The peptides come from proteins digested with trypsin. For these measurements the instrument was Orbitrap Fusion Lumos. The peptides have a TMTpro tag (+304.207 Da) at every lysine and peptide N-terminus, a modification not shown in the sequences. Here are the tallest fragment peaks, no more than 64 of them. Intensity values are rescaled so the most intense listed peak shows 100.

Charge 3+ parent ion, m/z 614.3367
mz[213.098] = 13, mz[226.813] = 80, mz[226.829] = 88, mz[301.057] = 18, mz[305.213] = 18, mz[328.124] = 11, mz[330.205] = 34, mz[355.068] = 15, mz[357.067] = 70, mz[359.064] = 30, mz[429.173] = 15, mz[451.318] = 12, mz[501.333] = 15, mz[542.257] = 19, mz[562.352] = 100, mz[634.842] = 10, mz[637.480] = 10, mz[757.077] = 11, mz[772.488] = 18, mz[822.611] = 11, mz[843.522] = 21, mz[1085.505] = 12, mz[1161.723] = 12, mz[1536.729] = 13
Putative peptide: GSLPIALDEVITDGH
Confidence in the match: 99%
PTMs: only the fixed ones | Error: -1.1 ppm | Intensity explained: 33% | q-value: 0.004 | Residues the ladder does not order: G1-L3, P4-I5, L7-V10, G14-H15
Fragment ions:
- y_2, 213.10
- cleaved tag, 305.21
- y_3, 328.12
- y_4, 429.17
- y_5, 542.26
- b_3, 562.35
- b_5, 772.49
- b_6, 843.52